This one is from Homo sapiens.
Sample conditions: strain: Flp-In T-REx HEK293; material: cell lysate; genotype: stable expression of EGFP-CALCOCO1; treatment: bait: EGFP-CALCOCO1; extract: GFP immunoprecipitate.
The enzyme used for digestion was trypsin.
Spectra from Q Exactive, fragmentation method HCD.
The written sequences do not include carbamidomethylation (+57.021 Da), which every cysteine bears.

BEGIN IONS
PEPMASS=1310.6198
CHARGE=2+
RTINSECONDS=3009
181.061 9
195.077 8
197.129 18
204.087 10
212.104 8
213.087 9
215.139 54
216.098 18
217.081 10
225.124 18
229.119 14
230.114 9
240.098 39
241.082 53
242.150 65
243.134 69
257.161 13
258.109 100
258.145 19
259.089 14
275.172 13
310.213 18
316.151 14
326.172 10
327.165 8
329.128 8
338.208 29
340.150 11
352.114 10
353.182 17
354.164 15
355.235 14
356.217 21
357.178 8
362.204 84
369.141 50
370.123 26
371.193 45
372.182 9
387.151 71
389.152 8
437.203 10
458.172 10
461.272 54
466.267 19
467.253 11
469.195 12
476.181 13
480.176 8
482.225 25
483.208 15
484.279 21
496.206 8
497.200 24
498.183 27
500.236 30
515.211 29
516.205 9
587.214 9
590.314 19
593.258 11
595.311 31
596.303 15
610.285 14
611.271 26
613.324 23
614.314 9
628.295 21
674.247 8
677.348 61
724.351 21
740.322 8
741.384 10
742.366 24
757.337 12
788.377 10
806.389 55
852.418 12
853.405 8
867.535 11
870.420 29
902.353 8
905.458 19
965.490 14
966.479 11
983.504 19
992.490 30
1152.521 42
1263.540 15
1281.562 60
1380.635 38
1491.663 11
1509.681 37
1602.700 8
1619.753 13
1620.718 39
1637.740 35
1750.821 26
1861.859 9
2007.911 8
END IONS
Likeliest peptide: ELIQEEQIQEVECSVESEVSQK 0.99
Modifications: only the fixed ones | Chemical formula: C108H178N28O45S | Calculated mass: 2619.2222 Da | Matched intensity: 73% | Backbone bonds with an ion: 19 of 21 | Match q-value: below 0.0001 | Precursor neutral mass: 2619.225 Da
Ion assignments: 215.139 = a2+; 216.098 = internal-SQ; 217.081 = internal-ES; 225.124 = b2-H2O+; 229.119 = internal-EV; 230.114 = internal-QE-CO; 240.098 = internal-QE-H2O; 242.150 = internal-IQ; 243.134 = b2+; 257.161 = y2-H2O+; 258.109 = internal-QE; 258.145 = y2-NH3+; 275.172 = y2+; 316.151 = internal-SVE; 338.208 = b3-H2O+; 353.182 = internal-IQE-H2O; 355.235 = internal-LIQ; 356.217 = b3+; 357.178 = internal-QEV; 362.204 = y3+; 369.141 = internal-QEE-H2O; 371.193 = internal-IQE; 387.151 = internal-QEE; 389.152 = internal-VEC; 461.272 = y4+; 466.267 = b4-H2O+; 467.253 = b4-NH3+; 476.181 = internal-VECS; 484.279 = b4+; 500.236 = internal-IQEE; 515.211 = internal-QEEQ; 590.314 = y5+; 595.311 = b5-H2O+; 613.324 = b5+; 677.348 = y6+; 724.351 = b6-H2O+; 742.366 = b6+; 788.377 = y7-H2O+; 806.389 = y7+; 852.418 = b7-H2O+; 870.420 = b7+; 905.458 = y8+; 965.490 = b8-H2O+; 966.479 = b8-NH3+; 983.504 = b8+; 992.490 = y9+; 1152.521 = y10+; 1281.562 = y11+; 1380.635 = y12+; 1491.663 = y13-H2O+; 1509.681 = y13+; 1620.718 = y14-NH3+; 1637.740 = y14+; 1750.821 = y15+; 1861.859 = y16-NH3+; 2007.911 = y17+